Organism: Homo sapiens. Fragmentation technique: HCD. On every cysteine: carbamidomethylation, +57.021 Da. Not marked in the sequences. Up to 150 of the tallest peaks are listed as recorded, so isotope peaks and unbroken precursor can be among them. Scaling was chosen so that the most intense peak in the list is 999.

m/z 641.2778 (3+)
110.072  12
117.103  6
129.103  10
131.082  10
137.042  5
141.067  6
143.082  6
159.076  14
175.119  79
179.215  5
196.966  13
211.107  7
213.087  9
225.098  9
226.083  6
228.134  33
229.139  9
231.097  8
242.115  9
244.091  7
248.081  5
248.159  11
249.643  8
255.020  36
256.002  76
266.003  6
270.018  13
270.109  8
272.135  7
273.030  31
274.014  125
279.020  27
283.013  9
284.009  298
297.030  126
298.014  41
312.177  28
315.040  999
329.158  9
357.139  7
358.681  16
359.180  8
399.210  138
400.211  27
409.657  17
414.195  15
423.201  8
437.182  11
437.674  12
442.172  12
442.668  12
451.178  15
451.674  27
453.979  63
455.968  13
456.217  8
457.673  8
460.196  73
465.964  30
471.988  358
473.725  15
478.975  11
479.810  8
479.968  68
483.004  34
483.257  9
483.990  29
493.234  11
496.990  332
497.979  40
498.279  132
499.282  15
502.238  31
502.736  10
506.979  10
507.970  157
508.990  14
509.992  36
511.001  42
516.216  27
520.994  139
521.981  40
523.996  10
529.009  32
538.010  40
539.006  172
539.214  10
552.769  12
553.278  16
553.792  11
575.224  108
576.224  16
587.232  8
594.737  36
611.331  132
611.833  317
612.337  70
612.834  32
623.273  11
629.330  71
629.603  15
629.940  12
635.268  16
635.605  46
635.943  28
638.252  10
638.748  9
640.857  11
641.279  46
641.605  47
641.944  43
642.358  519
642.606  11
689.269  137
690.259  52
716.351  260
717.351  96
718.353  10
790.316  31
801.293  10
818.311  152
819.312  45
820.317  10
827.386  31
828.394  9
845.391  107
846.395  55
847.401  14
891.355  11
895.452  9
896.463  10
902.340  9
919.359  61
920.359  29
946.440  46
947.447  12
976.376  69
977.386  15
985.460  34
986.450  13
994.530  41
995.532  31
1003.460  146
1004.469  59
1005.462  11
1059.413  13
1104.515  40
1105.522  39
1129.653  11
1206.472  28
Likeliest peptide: RDGMDNETGTESMVSHR
Est. probability: 0.99
PTMs: none; Chemical formula: C73H120N26O31S2; Calculated monoisotopic mass: 1920.8054 Da; Bonds covered: 15 of 16
Assignments: 716.351 [y6+]; 818.311 [b7+]; 1003.460 [y9+]; 399.210 [y3+]; 689.269 [b6+]; 498.279 [y4+]; 575.224 [b5+]; 845.391 [y7+]; 717.351 [y6+ isotope]; 175.119 [y1+]; 460.196 [b4+]; 629.330 [y5+]; 976.376 [b9+]; 919.359 [b8+]; 1004.469 [y9+ isotope]; 846.395 [y7+ isotope]; 641.279 [p+++]; 635.605 [p-NH3+++]; 946.440 [y8+]; 819.312 [b7+ isotope]; 1104.515 [y10+]; 1105.522 [y10+ isotope]; 594.737 [b11-H2O++]; 985.460 [y9-H2O+]; 790.316 [a7+]; 827.386 [y7-H2O+]; 502.238 [y9++]; 920.359 [b8+ isotope]; 312.177 [y2+]; 1206.472 [b11+]; 635.943 [p-NH3+++ isotope]; 400.211 [y3+ isotope]; 451.674 [b8-NH3++]; 409.657 [b7++]; 358.681 [y6++]; 635.268 [p-H2O+++]; 576.224 [b5+ isotope]; 499.282 [y4+ isotope]; 414.195 [y7-H2O++]; 977.386 [b9+ isotope]; 451.178 [b8-H2O++]; 473.725 [y8++]; 847.401 [y7+ 2nd isotope]; 1059.413 [b10-H2O+]; 986.450 [y9-NH3+]; 110.072 [imm(H)]; 552.769 [y10++]; 947.447 [y8+ isotope]; 493.234 [y9-H2O++]; 820.317 [b7+ 2nd isotope]; 801.293 [b7-NH3+]; 718.353 [y6+ 2nd isotope]; 638.252 [b12-H2O++]; 539.214 [b10++]; 502.736 [y9++ isotope]; 902.340 [b8-NH3+]; 828.394 [y7-H2O+ isotope]; 638.748 [b12-H2O++ isotope]; 329.158 [b3+]; 423.201 [y7++]; 249.643 [y4++]; 359.180 [y6++ isotope]; 272.135 [b2+]